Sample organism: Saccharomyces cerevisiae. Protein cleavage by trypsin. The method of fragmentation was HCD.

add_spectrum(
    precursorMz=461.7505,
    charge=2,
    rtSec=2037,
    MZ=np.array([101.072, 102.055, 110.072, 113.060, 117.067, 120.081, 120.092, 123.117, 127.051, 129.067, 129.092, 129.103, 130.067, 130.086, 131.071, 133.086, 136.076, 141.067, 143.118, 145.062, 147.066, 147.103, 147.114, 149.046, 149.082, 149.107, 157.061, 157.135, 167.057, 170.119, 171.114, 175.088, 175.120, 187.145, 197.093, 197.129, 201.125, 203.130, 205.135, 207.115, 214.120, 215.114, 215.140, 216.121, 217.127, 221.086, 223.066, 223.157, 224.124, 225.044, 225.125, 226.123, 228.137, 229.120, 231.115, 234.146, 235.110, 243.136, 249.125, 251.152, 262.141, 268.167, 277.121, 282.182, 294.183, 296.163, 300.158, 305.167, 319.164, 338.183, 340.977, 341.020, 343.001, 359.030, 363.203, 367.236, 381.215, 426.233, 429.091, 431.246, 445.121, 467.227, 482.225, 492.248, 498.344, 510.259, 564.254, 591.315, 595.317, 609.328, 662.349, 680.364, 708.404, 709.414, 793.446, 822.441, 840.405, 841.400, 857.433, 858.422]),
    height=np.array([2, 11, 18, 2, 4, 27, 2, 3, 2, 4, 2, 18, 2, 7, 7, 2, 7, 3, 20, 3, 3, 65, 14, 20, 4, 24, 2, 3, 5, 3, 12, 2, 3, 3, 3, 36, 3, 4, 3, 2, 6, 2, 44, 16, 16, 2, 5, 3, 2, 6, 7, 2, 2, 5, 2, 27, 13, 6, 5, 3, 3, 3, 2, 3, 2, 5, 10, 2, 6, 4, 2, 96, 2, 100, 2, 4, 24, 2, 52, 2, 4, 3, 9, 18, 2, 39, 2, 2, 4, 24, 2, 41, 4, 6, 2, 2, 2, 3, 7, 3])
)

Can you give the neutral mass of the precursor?
First m/z − 1.00728, then × 2: 921.486 Da.

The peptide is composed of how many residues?
8 residues in total.

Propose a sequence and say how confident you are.
ELAVEFSK
Conf.: 99%
Also possible: none found

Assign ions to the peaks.
147.11 = y1; 234.15 = y2; 381.22 = y3; 510.26 = y4; 609.33 = y5; 305.17 = y5++; 680.36 = y6; 793.45 = y7; 243.14 = b2; 129.10 = y1-H2O; 130.09 = y1-NH3; 363.20 = y3-H2O; 492.25 = y4-H2O; 591.32 = y5-H2O; 662.35 = y6-H2O; 225.13 = b2-H2O; 296.16 = b3-H2O; 102.06 = a1; 215.14 = a2; 300.16 = int AVE; 120.08 = imm(F)

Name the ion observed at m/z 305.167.
It is y5++ at m/z 305.167: the last 5 residues (VEFSK), charge 2+.

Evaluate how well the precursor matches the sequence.
That is an error of +6.2 ppm, since the calculated m/z is 461.7477.

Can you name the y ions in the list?
y1, y2, y3, y4, y5, y6 and y7.

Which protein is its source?
Mitochondrial ATPase complex subunit ATP10 (ATP10, P18496), residues 77 to 84.